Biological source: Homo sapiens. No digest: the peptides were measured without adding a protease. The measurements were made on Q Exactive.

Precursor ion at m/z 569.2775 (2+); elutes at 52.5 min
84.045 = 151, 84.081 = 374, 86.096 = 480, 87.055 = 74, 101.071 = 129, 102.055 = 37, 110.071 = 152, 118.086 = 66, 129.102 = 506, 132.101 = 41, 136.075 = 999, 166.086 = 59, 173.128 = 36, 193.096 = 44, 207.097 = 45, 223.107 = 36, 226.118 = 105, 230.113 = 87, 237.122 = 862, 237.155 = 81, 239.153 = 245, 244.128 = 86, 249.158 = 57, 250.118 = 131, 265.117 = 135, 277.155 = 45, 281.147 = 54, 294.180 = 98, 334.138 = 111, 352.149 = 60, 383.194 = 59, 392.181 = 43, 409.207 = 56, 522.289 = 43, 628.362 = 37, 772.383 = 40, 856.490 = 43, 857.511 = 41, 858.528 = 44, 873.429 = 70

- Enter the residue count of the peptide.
  A total of 9 residues.

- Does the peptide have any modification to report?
  No modification to report.

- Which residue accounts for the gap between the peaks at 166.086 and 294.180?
  The spacing comes out at 128.094. That corresponds to lysine (K), residue mass 128.095.

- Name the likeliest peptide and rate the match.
  TYTSYLDKF
Chance of being right: 0.99

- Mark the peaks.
  166.086: y1 | 294.180: y2 | 409.207: y3 | 522.289: y4 | 772.383: y6 | 873.429: y7 | 265.117: b2 | 277.155: y2-NH3 | 392.181: y3-NH3 | 237.122: a2 | 244.128: internal DK | 334.138: internal YTS-H2O | 352.149: internal YTS | 84.081: immonium K-NH3 | 86.096: immonium L/I | 136.075: immonium Y